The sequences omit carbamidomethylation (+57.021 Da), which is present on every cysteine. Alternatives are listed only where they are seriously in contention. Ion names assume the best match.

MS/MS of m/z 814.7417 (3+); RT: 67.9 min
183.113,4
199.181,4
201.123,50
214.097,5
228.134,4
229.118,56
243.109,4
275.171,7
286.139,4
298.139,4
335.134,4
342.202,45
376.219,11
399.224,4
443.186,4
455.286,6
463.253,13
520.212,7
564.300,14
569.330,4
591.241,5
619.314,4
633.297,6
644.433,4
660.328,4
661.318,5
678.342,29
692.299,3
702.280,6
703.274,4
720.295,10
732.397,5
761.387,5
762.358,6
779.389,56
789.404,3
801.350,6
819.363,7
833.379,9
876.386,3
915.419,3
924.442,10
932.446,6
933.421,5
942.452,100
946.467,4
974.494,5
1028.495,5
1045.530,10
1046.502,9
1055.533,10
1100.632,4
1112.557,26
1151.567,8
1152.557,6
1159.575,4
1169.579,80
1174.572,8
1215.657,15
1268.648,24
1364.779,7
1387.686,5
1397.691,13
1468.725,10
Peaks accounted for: y9 942.452, y12 1169.579, b2 229.118, y8 779.389, a2 201.123, b3 342.202, y7 678.342, y11 1112.557, y13 1268.648, y6 564.300, y14 1397.691, y5 463.253, y4 376.219, y10 1055.533, y15 1468.725, y9-18 924.442, b11 1045.530, b12 1174.572, y12-18 1151.567, y3 275.171, b4 455.286, y8-17 762.358, y12-17 1152.557, b15 1387.686, b7 732.397, b10 974.494, y7-17 661.318, b11-17 1028.495, int GGQ 243.109, int EVG 286.139, b6 569.330, y7-18 660.328, int IGG 228.134, int GGYG 335.134
Candidate: DLIIGGYGGQAEVGGIYTNTSTGAK (prob. 99%)
Precursor error: -1.7 ppm
Share of listed intensity explained: 80%
Bonds covered: 18 of 24
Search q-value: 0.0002
Protein: Putative lipoprotein (PBR_1848, D8DUU5)
Residues: 123-147
Taxon: Segatella baroniae
Observed mass: 2441.203 Da

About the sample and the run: This sample is of Segatella baroniae B14 origin. Experimental condition: strain: B14; material: cells; medium: M2-B. Proteolysis: trypsin. Instrument = Q Exactive HF; fragmentation = HCD.